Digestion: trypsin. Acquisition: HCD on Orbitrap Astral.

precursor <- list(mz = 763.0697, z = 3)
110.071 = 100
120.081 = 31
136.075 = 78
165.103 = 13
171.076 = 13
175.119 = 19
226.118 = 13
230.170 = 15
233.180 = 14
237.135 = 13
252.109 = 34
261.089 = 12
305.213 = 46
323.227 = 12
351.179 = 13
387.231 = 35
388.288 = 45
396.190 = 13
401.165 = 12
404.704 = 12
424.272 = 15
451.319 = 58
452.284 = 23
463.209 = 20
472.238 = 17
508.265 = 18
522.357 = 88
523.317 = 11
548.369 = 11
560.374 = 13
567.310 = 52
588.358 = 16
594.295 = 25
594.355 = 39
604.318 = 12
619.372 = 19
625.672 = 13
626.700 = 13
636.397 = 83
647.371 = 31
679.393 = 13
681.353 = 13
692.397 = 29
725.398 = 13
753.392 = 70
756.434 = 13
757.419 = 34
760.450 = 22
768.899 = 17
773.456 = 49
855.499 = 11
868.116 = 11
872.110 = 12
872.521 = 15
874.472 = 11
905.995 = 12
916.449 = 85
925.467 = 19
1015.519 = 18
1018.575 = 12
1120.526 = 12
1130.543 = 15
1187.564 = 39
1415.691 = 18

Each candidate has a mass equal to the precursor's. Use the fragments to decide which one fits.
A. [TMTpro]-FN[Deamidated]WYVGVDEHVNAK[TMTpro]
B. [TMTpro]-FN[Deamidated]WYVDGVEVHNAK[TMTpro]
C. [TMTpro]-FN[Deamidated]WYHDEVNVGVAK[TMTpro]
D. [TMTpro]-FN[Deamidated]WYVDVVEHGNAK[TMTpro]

Candidate B: [TMTpro]-FN[Deamidated]WYVDGVEVHNAK[TMTpro]. Counting the matched b and y ions gives 10 for A, 14 for B, 6 for C and 9 for D.

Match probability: 99%
Fragment annotation: imm(H) 110.071, y2 522.357, b4 916.449, y3 636.397, imm(Y) 136.075, b3 753.392, y1 451.319, b2 567.310, y4 773.456, whole tag 305.213, b7 1187.564, y4²⁺ 387.231, internal HN 252.109, imm(F) 120.081, b1 452.284, y3-NH3 619.372, b9 1415.691, b5 1015.519, b6 1130.543, y5 872.521, y4-NH3 756.434, internal VH 237.135, internal VHN 351.179, a3 725.398, internal DGVE 401.165, y5-NH3 855.499